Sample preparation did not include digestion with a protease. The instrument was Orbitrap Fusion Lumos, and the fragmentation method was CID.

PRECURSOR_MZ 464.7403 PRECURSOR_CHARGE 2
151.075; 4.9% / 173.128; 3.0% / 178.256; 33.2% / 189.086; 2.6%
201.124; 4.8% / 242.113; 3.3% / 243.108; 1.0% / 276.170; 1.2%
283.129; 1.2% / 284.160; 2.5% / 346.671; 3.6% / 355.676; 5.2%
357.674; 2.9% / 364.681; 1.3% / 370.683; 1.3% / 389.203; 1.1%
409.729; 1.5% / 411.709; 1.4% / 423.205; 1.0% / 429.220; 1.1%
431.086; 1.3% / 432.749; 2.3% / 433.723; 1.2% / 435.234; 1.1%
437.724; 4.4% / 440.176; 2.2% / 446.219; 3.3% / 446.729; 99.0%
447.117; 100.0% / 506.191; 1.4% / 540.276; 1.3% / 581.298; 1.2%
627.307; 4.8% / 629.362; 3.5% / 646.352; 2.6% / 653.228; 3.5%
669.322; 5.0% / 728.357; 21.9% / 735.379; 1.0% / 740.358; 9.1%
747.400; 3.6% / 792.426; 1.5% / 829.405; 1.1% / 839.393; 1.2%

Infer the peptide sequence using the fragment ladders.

At charge 2+, a precursor m/z of 464.7403 gives a neutral mass of 927.466 Da.

y-ion series, C-terminus onward, starting at 19.018 (water plus a proton):
y2 283.129: +264.111 = a gap consistent with T + Y
y4 540.276: +257.147 = a gap consistent with E + K, or R + T
y5 627.307: +87.031 = S
y6 728.357: +101.050 = T
y7 829.405: +101.048 = T
Interval from the last y ion to the full peptide (MH+): 99.07 = V

In the b series, reading runs from the N-terminus and begins at a proton (1.007):
b2 201.124: +200.117 = a gap consistent with L/I + S, or T + V
b4 389.203: +188.079 = a gap consistent with G + M, or S + T
b6 646.352: +257.149 = a gap consistent with E + K, or R + T
b7 747.400: +101.048 = T
Delta mass, final b ion to full peptide (MH+ minus water): 163.06 = Y

Putting the steps together: VTTS[gap 257.149]TY. This is not a full sequence.

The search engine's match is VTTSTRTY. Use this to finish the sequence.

TR weighs 257.149, for the gap of 257.149.
Calculated mass 927.466 Da; observed 927.466 Da.

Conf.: high, 99%
Peak annotations:
  283.129 y2
  540.276 y4
  627.307 y5
  728.357 y6
  364.681 y6(2+)
  829.405 y7
  201.124 b2
  389.203 b4
  646.352 b6
  747.400 b7
  355.676 y6-H2O(2+)
  284.160 b3-H2O
  173.128 a2